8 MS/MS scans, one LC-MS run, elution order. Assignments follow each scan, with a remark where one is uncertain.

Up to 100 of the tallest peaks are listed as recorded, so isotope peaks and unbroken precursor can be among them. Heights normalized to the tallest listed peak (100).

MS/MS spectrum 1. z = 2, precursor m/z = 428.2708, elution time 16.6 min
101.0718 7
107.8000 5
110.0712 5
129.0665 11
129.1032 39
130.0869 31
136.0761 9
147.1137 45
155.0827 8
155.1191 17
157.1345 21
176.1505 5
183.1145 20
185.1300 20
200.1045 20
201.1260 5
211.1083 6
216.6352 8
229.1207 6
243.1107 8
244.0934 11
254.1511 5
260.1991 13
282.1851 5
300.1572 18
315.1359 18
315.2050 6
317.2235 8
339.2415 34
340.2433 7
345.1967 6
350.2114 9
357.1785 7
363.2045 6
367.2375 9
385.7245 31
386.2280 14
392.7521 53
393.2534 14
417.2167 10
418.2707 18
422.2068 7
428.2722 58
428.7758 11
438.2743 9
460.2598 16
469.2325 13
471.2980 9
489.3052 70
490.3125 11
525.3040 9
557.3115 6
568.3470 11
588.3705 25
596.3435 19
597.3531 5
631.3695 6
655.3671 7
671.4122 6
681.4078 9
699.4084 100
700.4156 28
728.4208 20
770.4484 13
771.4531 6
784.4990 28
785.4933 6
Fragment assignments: {"147.1137": "y1 +K", "260.1991": "y2 +I", "317.2235": "y3 +G", "418.2707": "y4 +T", "489.3052": "y5 +A", "588.3705": "y6 +V", "671.4122": "y7 +T[Dehydrated]", "784.4990": "y8 +L", "392.7521": "y8^2", "185.1300": "b2 +AL", "367.2375": "b4 +T[Dehydrated]V", "438.2743": "b5 +A", "596.3435": "b7 +TG", "129.1032": "y1-18", "130.0869": "y1-17", "201.1260": "y4-17^2", "471.2980": "y5-18", "157.1345": "a2", "339.2415": "a4", "568.3470": "a7", "428.2722": "precursor^2", "155.1191": "internal T[Dehydrated]V-28", "183.1145": "internal T[Dehydrated]V", "254.1511": "internal T[Dehydrated]VA", "340.2433": "a4 M+1", "393.2534": "y8^2 M+1", "428.7758": "precursor^2 M+1", "490.3125": "y5 M+1"}
Candidates, best first:
1. ALT[Dehydrated]VATGIK, 0.90
Elemental formula: C39H70N10O11
Intensity explained: 56%
Protein: 2-oxoacid:ferredoxin oxidoreductase subunit beta (C3Y92_08660, A0A4V0YQS2)

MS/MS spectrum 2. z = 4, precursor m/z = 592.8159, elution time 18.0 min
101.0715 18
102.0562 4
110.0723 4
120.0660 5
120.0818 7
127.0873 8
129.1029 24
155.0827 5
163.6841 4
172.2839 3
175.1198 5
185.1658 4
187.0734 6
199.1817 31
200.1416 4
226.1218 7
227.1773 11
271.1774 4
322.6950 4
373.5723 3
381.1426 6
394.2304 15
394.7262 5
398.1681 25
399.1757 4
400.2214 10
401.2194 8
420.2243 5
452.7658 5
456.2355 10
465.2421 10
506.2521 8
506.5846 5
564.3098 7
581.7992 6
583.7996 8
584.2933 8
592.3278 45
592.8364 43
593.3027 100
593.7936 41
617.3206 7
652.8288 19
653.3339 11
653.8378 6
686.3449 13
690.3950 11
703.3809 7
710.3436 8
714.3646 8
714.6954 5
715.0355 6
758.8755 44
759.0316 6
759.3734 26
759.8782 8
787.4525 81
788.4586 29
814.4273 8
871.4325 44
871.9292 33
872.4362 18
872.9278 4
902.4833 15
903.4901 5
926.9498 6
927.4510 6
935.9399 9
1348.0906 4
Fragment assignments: {"175.1198": "y1 +R", "420.2243": "y4 +SSA", "581.7992": "y11^2", "617.3206": "y12^2 +A", "652.8288": "y13^2 +A", "710.3436": "y14^2 +D", "758.8755": "y15^2 +P", "506.2521": "y15^3", "871.4325": "y17^2 +PQ", "935.9399": "y18^2 +E", "714.3646": "y21^3 +AAK", "227.1773": "b2 +LL", "926.9498": "y18-18^2", "199.1817": "a2", "271.1774": "internal AAK", "400.2214": "internal AAKE", "101.0715": "immonium Q", "102.0562": "immonium E", "506.5846": "y15^3 M+1", "653.3339": "y13^2 M+1", "653.8378": "y13^2 M+2", "714.6954": "y21^3 M+1", "715.0355": "y21^3 M+2", "759.3734": "y15^2 M+1", "759.8782": "y15^2 M+2", "871.9292": "y17^2 M+1", "872.4362": "y17^2 M+2", "927.4510": "y18-18^2 M+1"}
Candidates, best first:
1. LLAAKEPQPDAASGDVLRDSSAR via the M+1 peak, 0.90
Elemental formula: C99H167N31O36
Intensity explained: 38%
Protein: Sensor histidine kinase (C3Y92_11320, A0A4P6HR84)

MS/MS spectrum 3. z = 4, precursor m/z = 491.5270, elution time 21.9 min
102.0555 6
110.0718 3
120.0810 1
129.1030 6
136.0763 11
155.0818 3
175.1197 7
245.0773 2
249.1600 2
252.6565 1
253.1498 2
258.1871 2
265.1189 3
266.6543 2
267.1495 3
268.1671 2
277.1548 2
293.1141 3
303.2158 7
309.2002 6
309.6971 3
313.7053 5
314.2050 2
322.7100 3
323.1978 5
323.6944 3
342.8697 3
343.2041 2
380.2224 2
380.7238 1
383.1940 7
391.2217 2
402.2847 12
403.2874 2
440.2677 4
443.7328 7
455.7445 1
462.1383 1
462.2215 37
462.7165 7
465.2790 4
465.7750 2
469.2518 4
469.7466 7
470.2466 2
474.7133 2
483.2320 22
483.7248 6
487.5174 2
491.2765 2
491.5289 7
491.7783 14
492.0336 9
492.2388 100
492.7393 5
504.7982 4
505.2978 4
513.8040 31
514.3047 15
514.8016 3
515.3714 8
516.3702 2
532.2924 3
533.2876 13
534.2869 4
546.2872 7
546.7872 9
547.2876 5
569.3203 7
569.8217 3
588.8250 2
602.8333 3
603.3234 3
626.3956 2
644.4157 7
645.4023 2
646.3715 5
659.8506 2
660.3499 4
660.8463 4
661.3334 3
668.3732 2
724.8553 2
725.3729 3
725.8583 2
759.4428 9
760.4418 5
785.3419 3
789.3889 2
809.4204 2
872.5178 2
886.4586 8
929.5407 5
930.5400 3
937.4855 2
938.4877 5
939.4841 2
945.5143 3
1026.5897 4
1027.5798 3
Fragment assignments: no assignments
Candidates, best first: unknown

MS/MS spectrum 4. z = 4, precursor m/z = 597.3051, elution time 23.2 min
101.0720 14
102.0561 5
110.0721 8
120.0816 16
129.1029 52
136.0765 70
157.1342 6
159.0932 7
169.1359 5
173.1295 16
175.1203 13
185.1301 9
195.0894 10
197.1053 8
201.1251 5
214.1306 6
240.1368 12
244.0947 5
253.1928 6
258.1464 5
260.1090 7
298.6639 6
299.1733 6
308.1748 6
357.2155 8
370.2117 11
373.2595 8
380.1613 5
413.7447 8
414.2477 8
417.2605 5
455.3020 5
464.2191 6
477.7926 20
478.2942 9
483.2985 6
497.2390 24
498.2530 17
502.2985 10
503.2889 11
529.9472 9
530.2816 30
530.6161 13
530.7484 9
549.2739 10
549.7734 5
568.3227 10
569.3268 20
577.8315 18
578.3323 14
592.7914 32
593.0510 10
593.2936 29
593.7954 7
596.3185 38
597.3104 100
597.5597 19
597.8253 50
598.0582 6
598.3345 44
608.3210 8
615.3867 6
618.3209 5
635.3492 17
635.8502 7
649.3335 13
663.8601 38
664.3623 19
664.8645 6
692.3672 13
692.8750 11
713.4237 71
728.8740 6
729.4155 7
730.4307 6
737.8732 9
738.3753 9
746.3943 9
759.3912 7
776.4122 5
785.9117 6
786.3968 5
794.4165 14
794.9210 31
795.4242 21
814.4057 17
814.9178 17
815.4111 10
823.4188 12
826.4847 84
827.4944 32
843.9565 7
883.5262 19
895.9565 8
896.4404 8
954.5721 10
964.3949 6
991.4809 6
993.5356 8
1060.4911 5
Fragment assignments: {"175.1203": "y1 +R", "373.2595": "y3 +VV", "502.2985": "y4 +E", "615.3867": "y5 +I", "729.4155": "y6 +N", "826.4847": "y7 +P", "413.7447": "y7^2", "954.5721": "y8 +K", "477.7926": "y8^2", "577.8315": "y10^2 +AE", "635.3492": "y11^2 +D", "663.8601": "y12^2 +G", "692.3672": "y13^2 +G", "814.4057": "y15^2 +N[Ammonia-loss]F", "895.9565": "y16^2 +Y", "214.1306": "b2 +GR", "497.2390": "b5 +PGE", "298.6639": "b6^2 +V", "759.3912": "b7 +Y", "1060.4911": "b10 +N[Ammonia-loss]FG", "530.7484": "b10^2", "569.3268": "y10-17^2", "197.1053": "b2-17", "592.7914": "precursor-18^4", "593.0510": "precursor-17^4", "240.1368": "internal EK-18", "244.0947": "internal GDA", "258.1464": "internal EK", "102.0561": "immonium E", "120.0816": "immonium F", "136.0765": "immonium Y", "414.2477": "y7^2 M+1", "478.2942": "y8^2 M+1", "578.3323": "y10^2 M+1", "635.8502": "y11^2 M+1", "664.3623": "y12^2 M+1", "664.8645": "y12^2 M+2", "692.8750": "y13^2 M+1", "827.4944": "y7 M+1"}
Candidates, best first:
1. GRPGEVYN[Ammonia-loss]FGGDAEKPNIEVVR, 0.75
2. anything else, 0.25

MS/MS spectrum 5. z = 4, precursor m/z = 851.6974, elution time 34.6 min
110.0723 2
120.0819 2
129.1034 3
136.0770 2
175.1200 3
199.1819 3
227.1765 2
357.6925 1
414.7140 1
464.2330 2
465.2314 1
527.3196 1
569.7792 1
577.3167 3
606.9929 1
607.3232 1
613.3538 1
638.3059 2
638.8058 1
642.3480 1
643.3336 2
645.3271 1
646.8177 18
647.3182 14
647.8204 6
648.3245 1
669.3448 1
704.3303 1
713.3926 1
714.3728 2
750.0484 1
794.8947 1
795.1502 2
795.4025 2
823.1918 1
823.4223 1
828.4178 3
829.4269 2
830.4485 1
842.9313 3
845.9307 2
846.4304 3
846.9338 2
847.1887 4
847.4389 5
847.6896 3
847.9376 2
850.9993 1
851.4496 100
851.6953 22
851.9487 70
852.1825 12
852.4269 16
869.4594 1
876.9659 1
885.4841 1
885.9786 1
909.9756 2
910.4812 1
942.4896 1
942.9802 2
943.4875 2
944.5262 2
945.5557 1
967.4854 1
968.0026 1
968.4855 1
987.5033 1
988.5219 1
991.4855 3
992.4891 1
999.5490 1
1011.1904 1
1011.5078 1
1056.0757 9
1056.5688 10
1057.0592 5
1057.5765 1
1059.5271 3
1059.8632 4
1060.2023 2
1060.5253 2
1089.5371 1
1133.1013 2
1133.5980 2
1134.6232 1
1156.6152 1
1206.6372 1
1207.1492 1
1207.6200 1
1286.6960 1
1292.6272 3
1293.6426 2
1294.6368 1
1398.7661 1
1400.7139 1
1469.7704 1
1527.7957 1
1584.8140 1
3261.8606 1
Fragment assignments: {"175.1200": "y1 +R", "464.2330": "y4 +SAM", "577.3167": "y5 +L", "714.3728": "y6 +H", "357.6925": "y6^2", "828.4178": "y7 +N", "414.7140": "y7^2", "991.4855": "y8 +Y", "569.7792": "y9^2 +F", "1292.6272": "y11 +PG", "646.8177": "y11^2", "704.3303": "y12^2 +D", "845.9307": "y15^2 +GLL", "909.9756": "y16^2 +K", "606.9929": "y16^3", "967.4854": "y17^2 +D", "645.3271": "y17^3", "1059.5271": "y28^3", "794.8947": "y28^4", "227.1765": "b2 +LL", "944.5262": "b8", "1156.6152": "b10 +PD", "643.3336": "b11^2 +E", "1469.7704": "b13 +LA", "1584.8140": "b14 +D", "1056.0757": "b19^2", "1133.1013": "b21^2 +PG", "1206.6372": "b22^2 +F", "638.3059": "y11-17^2", "876.9659": "b16-17^2", "199.1819": "a2", "847.1887": "precursor-17^4", "110.0723": "immonium H", "120.0819": "immonium F", "136.0770": "immonium Y", "607.3232": "y16^3 M+1", "638.8058": "y11-17^2 M+1", "647.3182": "y11^2 M+1", "647.8204": "y11^2 M+2", "648.3245": "y11^2 M+3", "795.1502": "y28^4 M+1", "795.4025": "y28^4 M+2", "829.4269": "y7 M+1", "846.4304": "y15^2 M+1", "846.9338": "y15^2 M+2", "847.4389": "precursor-17^4 M+1", "847.6896": "precursor-17^4 M+2", "847.9376": "precursor-17^4 M+3", "910.4812": "y16^2 M+1", "992.4891": "y8 M+1", "1056.5688": "b19^2 M+1", "1059.8632": "y28^3 M+1", "1060.2023": "y28^3 M+2", "1133.5980": "b21^2 M+1", "1207.1492": "b22^2 M+1"}
Candidates, best first:
1. LLFATQRNPDELADKGLLDPGFYNHLSAMR via the M+1 peak, 0.99
Elemental formula: C152H236N42O45S
Intensity explained: 36%
Protein: Transcriptional regulator (C3Y92_02630, A0A4V0YQG2)

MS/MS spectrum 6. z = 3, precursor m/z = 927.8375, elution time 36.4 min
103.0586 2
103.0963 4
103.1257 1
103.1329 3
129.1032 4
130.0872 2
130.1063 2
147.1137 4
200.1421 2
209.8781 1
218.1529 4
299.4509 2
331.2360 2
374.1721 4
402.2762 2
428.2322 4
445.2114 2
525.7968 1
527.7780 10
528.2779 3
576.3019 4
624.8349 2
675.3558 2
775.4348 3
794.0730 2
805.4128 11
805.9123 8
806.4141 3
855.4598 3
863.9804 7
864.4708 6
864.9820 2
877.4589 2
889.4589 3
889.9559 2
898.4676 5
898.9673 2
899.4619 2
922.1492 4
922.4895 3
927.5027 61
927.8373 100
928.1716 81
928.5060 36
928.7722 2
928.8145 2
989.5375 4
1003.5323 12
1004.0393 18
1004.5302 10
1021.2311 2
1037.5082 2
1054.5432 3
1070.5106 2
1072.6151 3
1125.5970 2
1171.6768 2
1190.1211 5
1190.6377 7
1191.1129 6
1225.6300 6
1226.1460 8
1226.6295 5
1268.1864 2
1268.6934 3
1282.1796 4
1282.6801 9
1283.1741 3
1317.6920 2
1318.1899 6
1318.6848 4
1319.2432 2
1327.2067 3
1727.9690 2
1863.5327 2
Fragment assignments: {"147.1137": "y1 +K", "218.1529": "y2 +A", "331.2360": "y3 +L", "402.2762": "y4 +A", "775.4348": "y7 +PFE", "1072.6151": "y10 +SPL", "1171.6768": "y11 +V", "863.9804": "y16^2", "428.2322": "b3 +RRD", "855.4598": "b7", "1054.5432": "b9 +AQ", "527.7780": "b9^2", "576.3019": "b10^2 +P", "624.8349": "b11^2 +P", "805.4128": "b14^2 +VFD", "898.4676": "b16^2 +VS", "1003.5323": "b18^2 +PL", "1125.5970": "b20^2 +PF", "1190.1211": "b21^2 +E", "1225.6300": "b22^2 +A", "1282.1796": "b23^2 +L", "1317.6920": "b24^2 +A", "129.1032": "y1-18", "130.0872": "y1-17", "200.1421": "y2-18", "1037.5082": "b9-17", "889.4589": "b16-18^2", "927.5027": "precursor^3", "374.1721": "internal PFE", "445.2114": "internal PFEA", "528.2779": "b9^2 M+1", "805.9123": "b14^2 M+1", "806.4141": "b14^2 M+2", "889.9559": "b16-18^2 M+1", "898.9673": "b16^2 M+1", "899.4619": "b16^2 M+2", "927.8373": "precursor^3 M+1", "928.1716": "precursor^3 M+2", "928.5060": "precursor^3 M+3", "1004.0393": "b18^2 M+1", "1282.6801": "b23^2 M+1", "1283.1741": "b23^2 M+2", "1318.1899": "b24^2 M+1", "1318.6848": "b24^2 M+2"}
Candidates, best first:
1. RRDQVAEAQPPVFDVSPLPFEALAK via the M+1 peak, 0.99
Elemental formula: C126H198N34O37
Intensity explained: 83%
Protein: Cyclic nucleotide-binding protein (C3Y92_13205, A0A4P6HLU7)

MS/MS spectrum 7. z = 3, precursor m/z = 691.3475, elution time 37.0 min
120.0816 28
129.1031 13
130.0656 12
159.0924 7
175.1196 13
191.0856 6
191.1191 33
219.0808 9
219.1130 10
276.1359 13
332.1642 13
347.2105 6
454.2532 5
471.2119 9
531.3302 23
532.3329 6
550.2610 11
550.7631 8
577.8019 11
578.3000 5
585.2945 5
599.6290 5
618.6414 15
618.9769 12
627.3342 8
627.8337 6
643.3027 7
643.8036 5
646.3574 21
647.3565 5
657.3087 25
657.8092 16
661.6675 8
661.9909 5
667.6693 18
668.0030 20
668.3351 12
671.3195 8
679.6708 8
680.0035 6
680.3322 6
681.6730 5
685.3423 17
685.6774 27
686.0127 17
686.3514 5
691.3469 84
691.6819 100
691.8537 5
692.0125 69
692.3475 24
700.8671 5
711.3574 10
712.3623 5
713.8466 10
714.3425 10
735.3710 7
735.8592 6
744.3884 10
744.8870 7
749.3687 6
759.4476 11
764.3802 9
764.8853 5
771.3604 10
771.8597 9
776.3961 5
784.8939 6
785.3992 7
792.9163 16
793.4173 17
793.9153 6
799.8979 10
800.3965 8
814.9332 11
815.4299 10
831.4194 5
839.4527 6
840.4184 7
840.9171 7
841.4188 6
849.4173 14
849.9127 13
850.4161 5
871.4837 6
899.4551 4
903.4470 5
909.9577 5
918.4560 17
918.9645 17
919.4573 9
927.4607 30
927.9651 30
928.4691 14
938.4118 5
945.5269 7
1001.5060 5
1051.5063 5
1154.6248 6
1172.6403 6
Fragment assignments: {"175.1196": "y1 +R", "531.3302": "y5", "646.3574": "y6 +D", "759.4476": "y7 +L", "945.5269": "y8 +W", "671.3195": "y12^2", "735.3710": "y13^2 +K", "784.8939": "y14^2 +V", "927.4607": "y17^2 +GVE", "667.6693": "y18^3 +F", "219.1130": "b2 +AF", "276.1359": "b3 +G", "471.2119": "b9^2", "657.3087": "b12^2 +SVW", "713.8466": "b13^2 +L", "771.3604": "b14^2 +D", "849.4173": "b16^2 +GV", "776.3961": "y14-17^2", "840.4184": "y15-18^2", "918.4560": "y17-18^2", "585.2945": "b6-18", "191.1191": "a2", "685.3423": "precursor-18^3", "685.6774": "precursor-17^3", "691.3469": "precursor^3", "120.0816": "immonium F", "159.0924": "immonium W", "532.3329": "y5 M+1", "647.3565": "y6 M+1", "657.8092": "b12^2 M+1", "668.0030": "y18^3 M+1", "668.3351": "y18^3 M+2", "686.0127": "precursor-17^3 M+1", "686.3514": "precursor-17^3 M+2", "691.6819": "precursor^3 M+1", "692.0125": "precursor^3 M+2", "692.3475": "precursor^3 M+3", "714.3425": "b13^2 M+1", "771.8597": "b14^2 M+1", "785.3992": "y14^2 M+1", "840.9171": "y15-18^2 M+1", "841.4188": "y15-18^2 M+2", "849.9127": "b16^2 M+1", "850.4161": "b16^2 M+2", "918.9645": "y17-18^2 M+1", "927.9651": "y17^2 M+1", "928.4691": "y17^2 M+2"}
Candidates, best first:
1. AFGVEVKGDSVWLDGVLSR and a potassium ion in place of a proton (+37.956 Da), position not fixed by the fragments, 0.90
Protein: inorganic diphosphatase (C3Y92_11915, A0A4P6HRG7)

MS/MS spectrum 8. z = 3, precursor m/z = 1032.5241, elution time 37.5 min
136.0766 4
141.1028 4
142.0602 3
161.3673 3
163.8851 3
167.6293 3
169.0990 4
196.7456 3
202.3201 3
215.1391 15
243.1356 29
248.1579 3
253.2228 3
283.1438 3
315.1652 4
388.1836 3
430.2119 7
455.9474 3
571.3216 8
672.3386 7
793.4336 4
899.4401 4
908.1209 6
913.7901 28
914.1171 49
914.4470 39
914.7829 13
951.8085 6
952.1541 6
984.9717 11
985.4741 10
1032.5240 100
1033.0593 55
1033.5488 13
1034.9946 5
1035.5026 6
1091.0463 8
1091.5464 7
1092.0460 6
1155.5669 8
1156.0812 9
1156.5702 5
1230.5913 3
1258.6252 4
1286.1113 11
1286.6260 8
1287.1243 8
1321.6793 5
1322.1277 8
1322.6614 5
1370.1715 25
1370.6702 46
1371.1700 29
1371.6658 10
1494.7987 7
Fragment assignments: {"248.1579": "y2 +TK", "984.9717": "y18^2", "1091.0463": "y20^2 +LV", "1155.5669": "y21^2 +E", "1286.1113": "y24^2 +GGF", "1370.1715": "y26^2 +PA", "243.1356": "b2 +EL", "215.1391": "a2", "283.1438": "internal PAGG", "430.2119": "internal PAGGF", "136.0766": "immonium Y", "985.4741": "y18^2 M+1", "1091.5464": "y20^2 M+1", "1092.0460": "y20^2 M+2", "1370.6702": "y26^2 M+1", "1371.1700": "y26^2 M+2", "1371.6658": "y26^2 M+3"}
Candidates, best first:
1. ELIPAGGFELVGDEVYGPKDTDMTAQLTK via the M+1 peak, 0.90
Elemental formula: C137H216N32O47S
Intensity explained: 34%
Protein: ABC transporter substrate-binding protein (C3Y92_04315, A0A4P6HIW7)

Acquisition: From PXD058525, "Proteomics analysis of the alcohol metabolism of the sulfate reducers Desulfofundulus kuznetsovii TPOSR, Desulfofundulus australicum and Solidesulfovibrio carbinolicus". The sample: material: cells; genotype: wild type; treatment: electron donor: ethanol; dose: 20 mM; medium: sulfate basal medium with cobalt and vitamin B12; time: mid-exponential phase. The digest was prepared with trypsin. Instrument and fragmentation method: Orbitrap Exploris 480, HCD.